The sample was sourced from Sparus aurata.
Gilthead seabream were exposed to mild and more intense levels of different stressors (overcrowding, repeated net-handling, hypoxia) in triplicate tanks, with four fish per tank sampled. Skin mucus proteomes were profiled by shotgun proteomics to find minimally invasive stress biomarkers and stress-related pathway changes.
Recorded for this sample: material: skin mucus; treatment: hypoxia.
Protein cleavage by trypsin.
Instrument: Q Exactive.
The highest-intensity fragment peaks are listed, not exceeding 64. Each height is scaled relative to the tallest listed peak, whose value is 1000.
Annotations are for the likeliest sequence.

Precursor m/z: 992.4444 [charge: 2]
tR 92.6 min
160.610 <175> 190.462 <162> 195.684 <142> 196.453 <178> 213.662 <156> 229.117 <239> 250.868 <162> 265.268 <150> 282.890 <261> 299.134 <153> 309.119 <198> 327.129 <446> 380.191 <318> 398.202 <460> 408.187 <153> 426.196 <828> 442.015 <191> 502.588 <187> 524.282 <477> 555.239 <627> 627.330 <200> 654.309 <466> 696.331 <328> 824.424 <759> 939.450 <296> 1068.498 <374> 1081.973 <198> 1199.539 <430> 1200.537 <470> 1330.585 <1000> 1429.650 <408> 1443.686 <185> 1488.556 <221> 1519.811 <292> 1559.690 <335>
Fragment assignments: 524.282 -> y4, 696.331 -> y6 +GD, 824.424 -> y7 +K, 939.450 -> y8 +D, 1068.498 -> y9 +E, 1199.539 -> y10 +M, 1330.585 -> y11 +M, 1429.650 -> y12 +V, 327.129 -> b3 +[Gln->pyro-Glu]-QNT, 426.196 -> b4 +V, 555.239 -> b5 +E, 654.309 -> b6 +V, 309.119 -> b3-H2O, 408.187 -> b4-H2O, 299.134 -> a3, 398.202 -> a4, 229.117 -> VE internal, 1200.537 -> y10 isotope
Interpretation: [Gln->pyro-Glu]-QNTVEVMMEDKGDSVYR
Probability correct: 99%
Formula: C82H130N22O31S2; Calculated mass: 1982.8714 Da; Precursor error: +1.4 ppm; Explained intensity: 70%; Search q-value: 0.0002; From protein: Filamin B (FLNB, A0A671XTP3); Protein positions: 408-424; Taxon: Sparus aurata